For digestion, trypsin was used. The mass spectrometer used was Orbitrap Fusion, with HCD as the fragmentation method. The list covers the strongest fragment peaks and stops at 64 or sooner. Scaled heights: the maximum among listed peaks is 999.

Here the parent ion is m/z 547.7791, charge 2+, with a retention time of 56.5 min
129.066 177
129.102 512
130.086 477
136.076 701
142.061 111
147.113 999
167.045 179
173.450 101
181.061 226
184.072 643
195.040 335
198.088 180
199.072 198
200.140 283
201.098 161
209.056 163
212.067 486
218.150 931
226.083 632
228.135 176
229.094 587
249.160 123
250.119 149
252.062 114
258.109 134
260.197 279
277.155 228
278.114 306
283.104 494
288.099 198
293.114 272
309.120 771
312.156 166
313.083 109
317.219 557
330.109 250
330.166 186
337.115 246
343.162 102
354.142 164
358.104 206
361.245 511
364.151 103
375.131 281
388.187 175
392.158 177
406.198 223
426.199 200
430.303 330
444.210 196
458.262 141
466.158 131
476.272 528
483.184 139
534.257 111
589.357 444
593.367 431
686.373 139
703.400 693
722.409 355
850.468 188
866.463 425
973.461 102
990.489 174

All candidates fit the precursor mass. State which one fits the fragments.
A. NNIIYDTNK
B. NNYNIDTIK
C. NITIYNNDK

Answer: B
Matched b and y ions stand at 3 for A, 9 for B and 2 for C.

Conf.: 99%
Labelled peaks: y1 (147.113), Y immonium (136.076), y6 (703.400), b2 (229.094), y4 (476.272), y1-H2O (129.102), y3 (361.245), b2-NH3 (212.067), y1-NH3 (130.086), y5 (589.357), y7 (866.463), b3-NH3 (375.131), y2 (260.197), NIDT internal (444.210), IDT internal (330.166), b3 (392.158), IDT-H2O internal (312.156), a2 (201.098), y4-H2O (458.262), y6-NH3 (686.373), NID internal (343.162)
Apparently also in the isolation window: ENGAEYLVAK (2+), giving y2 (218.150), y3 (317.219), y4 (430.303), y5 (593.367), y6 (722.409), y8 (850.468)